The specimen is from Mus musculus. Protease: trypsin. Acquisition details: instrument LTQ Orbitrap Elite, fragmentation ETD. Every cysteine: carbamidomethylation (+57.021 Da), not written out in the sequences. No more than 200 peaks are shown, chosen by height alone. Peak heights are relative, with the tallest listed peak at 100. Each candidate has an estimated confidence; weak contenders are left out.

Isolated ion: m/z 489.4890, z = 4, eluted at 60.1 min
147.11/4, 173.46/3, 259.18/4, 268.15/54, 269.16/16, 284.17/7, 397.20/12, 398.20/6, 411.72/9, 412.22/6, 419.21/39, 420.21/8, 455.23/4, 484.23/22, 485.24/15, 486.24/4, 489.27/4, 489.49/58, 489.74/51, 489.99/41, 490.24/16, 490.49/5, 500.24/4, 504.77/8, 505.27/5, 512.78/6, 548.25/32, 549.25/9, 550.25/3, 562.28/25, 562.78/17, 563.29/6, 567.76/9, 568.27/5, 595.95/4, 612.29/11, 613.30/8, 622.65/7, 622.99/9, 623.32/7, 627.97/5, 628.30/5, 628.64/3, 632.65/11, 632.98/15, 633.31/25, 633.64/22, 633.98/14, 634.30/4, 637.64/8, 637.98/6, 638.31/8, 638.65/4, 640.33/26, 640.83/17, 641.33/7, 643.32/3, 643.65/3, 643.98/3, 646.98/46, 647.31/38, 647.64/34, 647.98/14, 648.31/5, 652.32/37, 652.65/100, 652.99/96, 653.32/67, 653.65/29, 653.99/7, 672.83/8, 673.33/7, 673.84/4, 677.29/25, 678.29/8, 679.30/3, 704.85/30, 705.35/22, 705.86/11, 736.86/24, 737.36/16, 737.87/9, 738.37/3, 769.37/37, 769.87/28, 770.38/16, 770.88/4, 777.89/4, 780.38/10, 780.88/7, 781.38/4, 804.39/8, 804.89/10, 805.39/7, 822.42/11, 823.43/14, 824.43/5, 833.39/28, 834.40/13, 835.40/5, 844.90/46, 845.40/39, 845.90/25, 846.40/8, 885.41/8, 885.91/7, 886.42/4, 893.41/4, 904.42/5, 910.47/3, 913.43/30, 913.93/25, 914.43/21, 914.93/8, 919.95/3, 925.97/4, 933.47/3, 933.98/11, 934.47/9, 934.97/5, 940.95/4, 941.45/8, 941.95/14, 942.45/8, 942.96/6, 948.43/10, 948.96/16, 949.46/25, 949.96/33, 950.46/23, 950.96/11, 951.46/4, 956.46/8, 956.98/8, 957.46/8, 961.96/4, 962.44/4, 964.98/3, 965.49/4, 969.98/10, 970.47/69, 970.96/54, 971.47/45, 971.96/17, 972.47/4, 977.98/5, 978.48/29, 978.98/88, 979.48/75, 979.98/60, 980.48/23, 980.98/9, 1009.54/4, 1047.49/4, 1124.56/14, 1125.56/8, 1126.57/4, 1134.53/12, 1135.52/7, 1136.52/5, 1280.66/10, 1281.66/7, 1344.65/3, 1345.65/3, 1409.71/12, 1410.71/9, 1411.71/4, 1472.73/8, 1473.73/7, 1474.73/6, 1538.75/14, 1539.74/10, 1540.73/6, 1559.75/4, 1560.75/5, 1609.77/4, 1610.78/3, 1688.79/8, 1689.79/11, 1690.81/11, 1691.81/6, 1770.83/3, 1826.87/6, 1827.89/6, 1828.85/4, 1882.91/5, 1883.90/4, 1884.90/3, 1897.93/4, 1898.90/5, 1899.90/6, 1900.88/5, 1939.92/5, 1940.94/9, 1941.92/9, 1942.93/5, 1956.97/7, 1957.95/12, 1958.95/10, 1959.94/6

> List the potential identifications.
GLACEERDVSLPQSEHK (confidence 99%)

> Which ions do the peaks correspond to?
ion	m/z
precursor++++	489.49
z2	268.15
precursor++++ isotope	489.74
c15++	844.90
precursor++++ 2nd isotope	489.99
c15++ isotope	845.40
c4	419.21
z13++	769.37
precursor+++	652.32
c5	548.25
c16++	913.43
z12++	704.85
z13++ isotope	769.87
c7	833.39
c16++ isotope	913.93
c6	677.29
z10++	562.28
c15++ 2nd isotope	845.90
c13++	736.86
z4	484.23
z12++ isotope	705.35
c16++ 2nd isotope	914.43
z10++ isotope	562.78
precursor++++ 3rd isotope	490.24
z2+H	269.16
z13++ 2nd isotope	770.38
c13++ isotope	737.36
z4+H	485.24
z16++ isotope	941.95
z10+H	1124.56
z13+H	1538.75
z7+H	823.43
c7 isotope	834.40
z3	397.20
c10	1134.53
z12+H	1409.71
c15 isotope	1689.79
z5	612.29
z7	822.42
z12++ 2nd isotope	705.86
c15 2nd isotope	1690.81
c8	948.43
c14++	780.38
z11+H	1280.66
c5 isotope	549.25
c13++ 2nd isotope	737.87
c10++	567.76
z7++	411.72
z12+H isotope	1410.71
z5+H	613.30
c13	1472.73
c15++ 3rd isotope	846.40
z10+H isotope	1125.56
c12++	672.83
c15	1688.79
z16++	941.45
c16++ 3rd isotope	914.93
c6 isotope	678.29
z16++ 2nd isotope	942.45
z9++	504.77
c4 isotope	420.21
c13 isotope	1473.73
c10 isotope	1135.52
y2	284.17
z11+H isotope	1281.66
c12++ isotope	673.33
c14++ isotope	780.88
c15 3rd isotope	1691.81
z3+H	398.20
z10++ 2nd isotope	563.29
z7++ isotope	412.22
c13 2nd isotope	1474.73
c14 isotope	1560.75
z9++ isotope	505.27
c7 2nd isotope	835.40
z16+H	1882.91
z7+H isotope	824.43
c10++ isotope	568.27
z16+++	627.97
y5	628.30
c10 2nd isotope	1136.52
c14++ 2nd isotope	781.38
y4	500.24
z12+H 2nd isotope	1411.71
z16+H isotope	1883.90
c12++ 2nd isotope	673.84
z8++	455.23
z13++ 3rd isotope	770.88
z9+H	1009.54
z4+H isotope	486.24
c14	1559.75
c9	1047.49
z10+H 2nd isotope	1126.57
c3	259.18
y1	147.11
c12 isotope	1345.65
c6 2nd isotope	679.30
c12	1344.65
z8+H	910.47
z16+H 2nd isotope	1884.90
c13++ 3rd isotope	738.37